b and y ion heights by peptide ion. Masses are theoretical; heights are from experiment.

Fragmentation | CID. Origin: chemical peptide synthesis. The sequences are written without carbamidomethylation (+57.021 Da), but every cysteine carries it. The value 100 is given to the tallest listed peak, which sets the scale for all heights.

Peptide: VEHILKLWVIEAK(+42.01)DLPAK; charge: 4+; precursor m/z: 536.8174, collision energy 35
218.150 5 y2
229.118 4 b2
240.134 1 b4^2
262.157 2 y7^3
272.160 3 y5^2
315.203 73 y3
342.866 3 y9^3
357.213 25 y6^2
360.724 2 b6^2
366.177 4 b3
373.562 2 b9^3
392.732 39 y7^2
411.257 12 b10^3
417.266 1 b7^2
428.287 41 y4
437.915 5 y11^3
454.271 23 b11^3
457.253 12 y8^2
475.610 6 y12^3
477.950 12 b12^3
479.261 8 b4
510.305 9 b8^2
513.795 5 y9^2
518.308 21 y13^3
543.314 100 y5
556.003 1 y14^3
559.840 31 b9^2
563.329 2 y10^2
572.994 53 b14^3
592.345 7 b5
593.697 3 y15^3
610.689 28 b15^3
616.382 18 b10^2
639.384 9 y16^3
643.040 10 b16^3
656.369 3 y11^2
666.719 16 b17^3
680.903 80 b11^2
682.398 31 y17^3
712.911 4 y12^2
713.419 20 y6
716.422 91 b12^2
720.440 5 b6
776.958 2 y13^2
784.456 13 y7
801.474 10 b13^2
833.524 1 b7
858.988 71 b14^2
913.499 7 y8
915.530 15 b15^2
1019.604 2 b8
1118.672 3 b9
1231.756 3 b10

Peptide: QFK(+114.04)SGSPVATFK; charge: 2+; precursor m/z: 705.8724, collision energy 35
276.134 7 b2
294.181 21 y2
395.229 24 y3
423.709 2 b7^2
447.240 2 y9^2
466.266 25 y4
473.243 2 b8^2
518.272 21 b3
559.285 8 b10^2
565.334 4 y5
568.309 43 y10^2
605.304 7 b4
632.820 5 b11^2
641.843 26 y11^2
662.387 64 y6
749.419 14 y7
806.441 50 y8
893.473 100 y9
945.479 5 b8
1016.516 2 b9
1117.564 6 b10
1135.611 11 y10
1264.632 4 b11

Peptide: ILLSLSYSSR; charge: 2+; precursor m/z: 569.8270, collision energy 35
227.175 30 b2
262.151 5 y2
340.259 12 b3
349.183 11 y3
427.292 14 b4
456.743 17 y8^2
512.246 29 y4
513.285 9 y9^2
540.376 23 b5
599.278 69 y5
627.408 9 b6
712.362 26 y6
790.471 3 b7
799.394 61 y7
877.503 2 b8
912.479 100 y8
1025.563 3 y9

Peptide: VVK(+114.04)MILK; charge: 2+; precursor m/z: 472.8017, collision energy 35
147.113 19 y1
199.144 24 b2
252.664 2 y4^2
260.197 49 y2
286.665 4 b4^2
343.207 5 b5^2
373.281 16 y3
399.749 3 b6^2
423.267 30 y6^2
441.282 40 b3
504.321 24 y4
572.322 17 b4
685.407 33 b5
746.459 100 y5
798.491 38 b6
845.528 7 y6

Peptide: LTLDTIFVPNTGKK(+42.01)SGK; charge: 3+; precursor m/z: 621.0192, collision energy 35
215.139 6 b2
443.250 4 b4
479.769 7 y9^2
529.304 6 y10^2
544.298 3 b5
602.838 36 y11^2
657.382 4 b6
659.380 12 y12^2
709.904 16 y13^2
767.417 21 y14^2
785.946 1 b14^2
823.959 100 y15^2
874.483 15 y16^2
958.532 2 y9

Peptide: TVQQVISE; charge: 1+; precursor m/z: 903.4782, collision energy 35
329.182 3 b3
457.241 12 b4
556.309 69 b5
575.304 6 y5
669.393 100 b6
703.362 18 y6
756.425 42 b7

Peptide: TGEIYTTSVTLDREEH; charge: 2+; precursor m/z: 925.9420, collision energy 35
288.119 4 b3
401.203 5 b4
414.162 2 y3
499.749 1 y8^2
543.265 2 y9^2
564.266 5 b5
570.263 32 y4
593.789 4 y10^2
644.312 10 y11^2
665.314 4 b6
685.290 38 y5
719.365 3 b13^2
725.844 41 y12^2
766.362 4 b7
782.386 42 y13^2
783.886 5 b14^2
798.374 30 y6
846.907 16 y14^2
848.407 28 b15^2
853.394 7 b8
875.418 13 y15^2
899.422 100 y7
952.462 4 b9
998.490 28 y8
1053.510 3 b10
1085.522 53 y9
1166.594 4 b11
1186.570 48 y10
1281.621 8 b12
1287.618 66 y11
1437.722 8 b13
1450.681 40 y12
1563.765 2 y13
1566.765 16 b14
1695.807 50 b15

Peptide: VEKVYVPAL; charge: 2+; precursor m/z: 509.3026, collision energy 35
203.139 2 y2
229.118 6 b2
300.192 82 y3
357.213 2 b3
399.260 24 y4
408.237 8 b7^2
443.755 39 b8^2
456.282 4 b4
562.324 2 y5
619.345 20 b5
661.392 2 y6
718.413 100 b6
789.487 15 y7
815.466 2 b7
886.503 14 b8
918.529 2 y8

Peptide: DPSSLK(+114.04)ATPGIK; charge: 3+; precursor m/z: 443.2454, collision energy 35
130.602 1 y2^2
147.113 4 y1
207.639 6 y4^2
213.087 13 b2
258.163 7 y5^2
260.197 1 y2
300.119 6 b3
317.218 2 y3
371.690 62 b6^2
387.151 10 b4
407.209 13 b7^2
414.271 100 y4
457.733 22 b8^2
471.293 11 y8^2
500.235 18 b5
506.259 7 b9^2
514.809 7 y9^2
515.319 28 y5
534.770 3 b10^2
558.325 42 y10^2
586.356 63 y6
591.312 7 b11^2
606.851 49 y11^2
742.373 4 b6
813.410 1 b7